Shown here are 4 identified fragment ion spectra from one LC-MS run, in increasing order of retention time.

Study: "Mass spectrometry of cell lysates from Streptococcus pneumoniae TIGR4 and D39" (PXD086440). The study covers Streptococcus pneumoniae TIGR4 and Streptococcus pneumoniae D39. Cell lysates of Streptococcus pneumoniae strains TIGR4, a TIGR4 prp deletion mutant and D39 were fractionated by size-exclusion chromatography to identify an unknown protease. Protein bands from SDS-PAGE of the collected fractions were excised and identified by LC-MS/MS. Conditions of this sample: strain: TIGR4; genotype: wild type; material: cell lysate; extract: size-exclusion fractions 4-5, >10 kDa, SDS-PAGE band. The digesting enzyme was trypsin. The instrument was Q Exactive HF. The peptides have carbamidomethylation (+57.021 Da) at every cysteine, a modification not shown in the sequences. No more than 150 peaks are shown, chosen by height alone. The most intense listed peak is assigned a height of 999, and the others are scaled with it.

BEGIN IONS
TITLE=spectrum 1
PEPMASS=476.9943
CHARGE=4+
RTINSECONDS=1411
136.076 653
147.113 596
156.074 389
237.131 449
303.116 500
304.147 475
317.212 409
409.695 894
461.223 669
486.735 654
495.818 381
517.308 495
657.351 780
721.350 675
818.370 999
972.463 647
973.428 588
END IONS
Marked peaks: 818.37 b7, 409.70 b7²⁺, 657.35 y6-CH4SO, 721.35 y6, 486.74 b9²⁺, 972.46 b9, 147.11 y1, 237.13 b2, 317.21 y3
Best hit: VHVHTEDPGLVM[+15.9949]QEGLK
Reliability: 90%
Stretches of unproven order: V1-H2, V3-D7, P8-G9, L10-V11, M12-E14, G15-L16

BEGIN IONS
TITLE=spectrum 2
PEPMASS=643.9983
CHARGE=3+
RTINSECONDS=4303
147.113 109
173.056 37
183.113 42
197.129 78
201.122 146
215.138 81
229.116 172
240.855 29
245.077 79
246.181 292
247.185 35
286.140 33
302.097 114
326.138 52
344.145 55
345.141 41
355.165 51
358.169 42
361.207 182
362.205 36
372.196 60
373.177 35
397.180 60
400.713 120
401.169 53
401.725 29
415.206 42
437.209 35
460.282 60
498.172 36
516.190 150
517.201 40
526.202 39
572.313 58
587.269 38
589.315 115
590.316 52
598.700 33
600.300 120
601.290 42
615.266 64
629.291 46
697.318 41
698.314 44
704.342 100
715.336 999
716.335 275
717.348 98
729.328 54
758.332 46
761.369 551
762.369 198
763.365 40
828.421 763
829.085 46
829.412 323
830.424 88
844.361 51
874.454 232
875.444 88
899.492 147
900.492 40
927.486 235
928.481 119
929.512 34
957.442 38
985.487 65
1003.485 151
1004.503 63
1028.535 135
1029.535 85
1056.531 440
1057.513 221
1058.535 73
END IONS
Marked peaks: 715.34 b6, 828.42 b7, 761.37 y7, 1056.53 b9, 246.18 y2, 716.34 b6 iso1, 927.49 b8, 874.45 y8, 762.37 y7 iso1, 361.21 y3, 229.12 internal-VE, 1003.49 y9, 899.49 a8, 201.12 internal-VE-CO, 1028.54 a9, 600.30 b5, 589.32 y5, 302.10 internal-GDE, 147.11 y1, 704.34 y6, 1029.54 a9 iso1, 245.08 internal-ED, 985.49 y9-H2O, 372.20 b3, 460.28 y4, 572.31 a5, 344.15 internal-VED, 401.17 internal-GDEV, 590.32 y5 iso1, 355.17 b3-NH3, 698.31 b6-NH3, 358.17 b6²⁺, 697.32 b6-H2O, 900.49 a8 iso1, 173.06 internal-GD, 247.19 y2 iso1, 286.14 internal-IGD
Best hit: TNRVEDLVEIGDEVDVK
Reliability: 99%
Stretches of unproven order: T1-R3, V4-E5

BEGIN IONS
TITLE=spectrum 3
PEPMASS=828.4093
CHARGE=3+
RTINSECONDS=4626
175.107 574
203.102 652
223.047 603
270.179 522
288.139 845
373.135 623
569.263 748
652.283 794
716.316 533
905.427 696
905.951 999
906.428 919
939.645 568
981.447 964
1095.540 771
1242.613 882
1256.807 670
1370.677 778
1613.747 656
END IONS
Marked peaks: 981.45 y9, 1242.61 b12, 288.14 internal-MGV, 652.28 y6, 1370.68 y12, 1095.54 b11-H2O, 905.43 y16²⁺, 1613.75 y14, 203.10 b2, 373.14 internal-NEE, 175.11 a2, 270.18 internal-GVL
Best hit: TTMGVLAPVNEEFLNSKGDDFAK
Reliability: 90%
Stretches of unproven order: M3-A7, P8-V9, N10-E11, F13-L14, N15-K17, G18-K23

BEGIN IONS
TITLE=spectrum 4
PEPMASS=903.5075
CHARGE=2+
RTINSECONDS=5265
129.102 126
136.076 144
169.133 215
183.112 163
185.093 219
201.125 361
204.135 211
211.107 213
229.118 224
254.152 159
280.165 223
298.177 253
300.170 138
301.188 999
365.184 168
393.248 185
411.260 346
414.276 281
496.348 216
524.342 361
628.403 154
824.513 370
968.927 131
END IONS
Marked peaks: 301.19 y3, 824.51 y8, 201.13 a2, 524.34 internal-PVTLL, 411.26 internal-LPVT, 414.28 y4, 298.18 internal-PVT, 229.12 b2, 280.17 internal-PVT-H2O, 211.11 b2-H2O, 204.14 y2, 628.40 y6, 136.08 immonium Y, 129.10 y1-H2O
Best hit: EVATTGYFLPVTLLPGK
Reliability: 90%
Stretches of unproven order: E1-V2, A3-L9, P10-V11, T12-L13, G16-K17